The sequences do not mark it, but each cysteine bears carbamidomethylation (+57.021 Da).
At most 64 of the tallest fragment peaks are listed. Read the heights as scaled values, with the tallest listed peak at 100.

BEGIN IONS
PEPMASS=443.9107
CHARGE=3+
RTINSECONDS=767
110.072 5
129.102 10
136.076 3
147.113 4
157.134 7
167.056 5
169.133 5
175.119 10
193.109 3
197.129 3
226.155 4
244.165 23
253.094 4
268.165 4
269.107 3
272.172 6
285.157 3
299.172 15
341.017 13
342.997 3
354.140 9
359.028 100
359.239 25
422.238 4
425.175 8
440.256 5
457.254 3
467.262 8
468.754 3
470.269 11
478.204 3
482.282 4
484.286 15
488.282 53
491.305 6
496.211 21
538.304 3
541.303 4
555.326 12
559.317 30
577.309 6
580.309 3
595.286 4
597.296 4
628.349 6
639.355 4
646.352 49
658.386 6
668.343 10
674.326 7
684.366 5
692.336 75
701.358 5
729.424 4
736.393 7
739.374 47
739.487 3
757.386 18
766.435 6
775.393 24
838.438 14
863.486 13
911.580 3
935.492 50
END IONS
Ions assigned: 175.119 -> y1, 359.239 -> y3, 488.282 -> y4, 559.317 -> y5, 646.352 -> y6, 775.393 -> y7, 484.286 -> b5, 555.326 -> b6, 684.366 -> b7, 470.269 -> y4-H2O, 541.303 -> y5-H2O, 757.386 -> y7-H2O, 467.262 -> b5-NH3, 538.304 -> b6-NH3, 299.172 -> LNA internal
Peptide matches: {"GKLNAAESAELAR": "98%"}
Modifications: none
Formula: C55H96N18O20
Share of listed intensity explained: 34%
Cleavages seen: 7 of 12
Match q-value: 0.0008
Observed mass: 1328.710 Da
Residues the ladder does not order: G1-A5, L11-A12

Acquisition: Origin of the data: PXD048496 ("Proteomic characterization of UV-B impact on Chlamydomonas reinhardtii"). Origin (species): Chlamydomonas reinhardtii. Conditions of this sample: material: cells, membrane-enriched pellet; treatment: control (UV-B blocked); time: 16 h; medium: High Salt Medium. Digest: trypsin. The measurements were made on Q Exactive HF.